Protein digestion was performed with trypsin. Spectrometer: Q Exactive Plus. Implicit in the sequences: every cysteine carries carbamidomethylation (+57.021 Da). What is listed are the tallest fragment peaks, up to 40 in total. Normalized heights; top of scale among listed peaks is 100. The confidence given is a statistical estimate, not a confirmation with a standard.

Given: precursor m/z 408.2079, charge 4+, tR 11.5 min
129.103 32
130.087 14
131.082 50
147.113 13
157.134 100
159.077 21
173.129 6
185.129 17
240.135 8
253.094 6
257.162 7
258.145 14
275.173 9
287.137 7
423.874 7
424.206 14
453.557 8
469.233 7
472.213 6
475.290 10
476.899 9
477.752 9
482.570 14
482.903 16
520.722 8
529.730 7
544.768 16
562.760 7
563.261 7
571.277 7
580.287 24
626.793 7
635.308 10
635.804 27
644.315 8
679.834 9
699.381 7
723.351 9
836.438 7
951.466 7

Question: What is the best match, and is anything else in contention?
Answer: ALSAQAHDHSHSIQK
Probability: 0.99

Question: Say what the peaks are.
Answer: 157.134: a2; 131.082: internal-SA-CO; 129.103: y1-H2O; 635.804: y11-NH3 2+; 580.287: y10 2+; 159.077: internal-SA; 185.129: b2; 544.768: y9 2+; 482.903: y13 3+ iso1; 482.570: y13 3+; 258.145: y2-NH3; 130.087: y1-NH3; 147.113: y1; 635.308: y11-H2O 2+; 475.290: y4; 275.173: y2; 679.834: y12 2+; 723.351: y13 2+; 644.315: y11 2+; 453.557: y12 3+; 287.137: internal-SAQ; 836.438: y7; 951.466: y8; 571.277: y10-H2O 2+; 257.162: y2-H2O; 699.381: y6; 253.094: internal-HD